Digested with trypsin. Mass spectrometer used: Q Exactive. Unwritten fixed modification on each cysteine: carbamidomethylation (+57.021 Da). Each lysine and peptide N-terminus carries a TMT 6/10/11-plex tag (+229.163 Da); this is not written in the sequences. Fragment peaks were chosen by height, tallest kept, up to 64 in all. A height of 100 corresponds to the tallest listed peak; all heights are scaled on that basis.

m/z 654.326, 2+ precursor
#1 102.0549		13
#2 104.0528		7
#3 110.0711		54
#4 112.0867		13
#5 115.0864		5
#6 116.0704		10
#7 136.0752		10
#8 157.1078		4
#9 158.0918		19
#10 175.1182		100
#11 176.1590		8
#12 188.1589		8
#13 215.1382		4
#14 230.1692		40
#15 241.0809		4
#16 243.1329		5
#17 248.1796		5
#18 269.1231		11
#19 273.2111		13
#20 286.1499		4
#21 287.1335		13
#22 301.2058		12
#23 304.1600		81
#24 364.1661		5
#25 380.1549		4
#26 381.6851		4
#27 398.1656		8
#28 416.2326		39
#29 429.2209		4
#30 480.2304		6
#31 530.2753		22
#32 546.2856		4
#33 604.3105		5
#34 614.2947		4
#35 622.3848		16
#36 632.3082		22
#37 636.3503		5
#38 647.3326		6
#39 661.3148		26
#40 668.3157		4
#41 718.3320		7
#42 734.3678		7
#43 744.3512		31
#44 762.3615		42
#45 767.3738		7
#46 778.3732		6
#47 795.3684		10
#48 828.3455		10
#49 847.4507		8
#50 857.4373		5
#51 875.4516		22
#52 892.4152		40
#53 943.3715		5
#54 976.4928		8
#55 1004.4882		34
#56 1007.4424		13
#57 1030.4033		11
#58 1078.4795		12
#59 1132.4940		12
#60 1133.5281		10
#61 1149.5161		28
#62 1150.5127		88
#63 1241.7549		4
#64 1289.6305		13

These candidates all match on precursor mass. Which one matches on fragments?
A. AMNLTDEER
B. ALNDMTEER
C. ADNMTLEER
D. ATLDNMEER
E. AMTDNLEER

Selected: C, ADNMTLEER.

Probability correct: 99%
Annotated peaks: imm(E) = 102.0549; imm(M) = 104.0528; imm(R-NH3) = 112.0867; y1-H2O = 157.1078; y1-NH3 = 158.0918; y1 = 175.1182; int. TL = 215.1382; cleaved tag = 230.1692; int. LE = 243.1329; a1 = 273.2111; y2-H2O = 286.1499; y2-NH3 = 287.1335; b1 = 301.2058; y2 = 304.1600; b2 = 416.2326; b3 = 530.2753; y4 = 546.2856; y5 = 647.3326; b4 = 661.3148; a5 = 734.3678; b5-H2O = 744.3512; b5 = 762.3615; y6 = 778.3732; a6 = 847.4507; b6-H2O = 857.4373; b6 = 875.4516; y7 = 892.4152; a7 = 976.4928; b7 = 1004.4882; y8 = 1007.4424; b8 = 1133.5281